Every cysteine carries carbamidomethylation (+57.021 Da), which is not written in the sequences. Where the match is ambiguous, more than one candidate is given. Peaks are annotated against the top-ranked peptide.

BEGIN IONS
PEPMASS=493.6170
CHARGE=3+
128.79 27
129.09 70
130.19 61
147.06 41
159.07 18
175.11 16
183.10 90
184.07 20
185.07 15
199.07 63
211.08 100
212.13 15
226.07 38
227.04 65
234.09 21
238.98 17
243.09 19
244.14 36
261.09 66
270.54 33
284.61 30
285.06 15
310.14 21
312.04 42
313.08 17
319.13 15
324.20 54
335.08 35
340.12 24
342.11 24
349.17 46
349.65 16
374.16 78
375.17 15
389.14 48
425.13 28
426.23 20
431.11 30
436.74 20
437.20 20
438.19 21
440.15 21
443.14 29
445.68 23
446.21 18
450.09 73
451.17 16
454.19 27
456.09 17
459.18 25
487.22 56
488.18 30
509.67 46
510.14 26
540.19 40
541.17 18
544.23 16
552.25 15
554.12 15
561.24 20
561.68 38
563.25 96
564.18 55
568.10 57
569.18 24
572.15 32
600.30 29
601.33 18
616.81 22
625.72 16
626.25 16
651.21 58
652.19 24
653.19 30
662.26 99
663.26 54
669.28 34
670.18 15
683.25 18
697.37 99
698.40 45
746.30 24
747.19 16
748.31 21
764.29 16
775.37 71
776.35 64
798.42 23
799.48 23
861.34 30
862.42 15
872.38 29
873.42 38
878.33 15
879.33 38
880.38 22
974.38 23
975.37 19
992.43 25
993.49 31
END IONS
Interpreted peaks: 147.06: y1, 261.09: y2, 374.16: y3, 600.30: y5, 697.37: y6, 349.17: y6(2+), 798.42: y7, 683.25: y12(2+), 211.08: b2, 340.12: b3, 544.23: b5, 879.33: b8, 440.15: b8(2+), 243.09: y2-18, 764.29: b7-18, 861.34: b8-18, 183.10: a2, 312.04: a3, 459.18: a4 or y8-18(2+), 487.22: y4 or b4, 992.43: b9 or y9, 375.17: y3 M+1, 698.40: y6 M+1, 862.42: b8-18 M+1, 880.38: b8 M+1
Call: IPEFGHTPLILNK
Probability correct: 99%
Also possible: none in contention
Elemental formula: C70H111N17O18; Precursor error: -0.1 ppm; Cleavages seen: 10 of 12; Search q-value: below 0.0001; Protein: Glutamate--tRNA ligase (gltX, Q119Z5); Taxon: Trichodesmium erythraeum

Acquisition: Sample species: Trichodesmium erythraeum IMS101. Sample details: strain: IMS101. The protein sample was treated with trypsin for digestion. MS/MS acquired on Orbitrap Fusion. Low-resolution MS/MS; allow 0.5 m/z on fragment masses.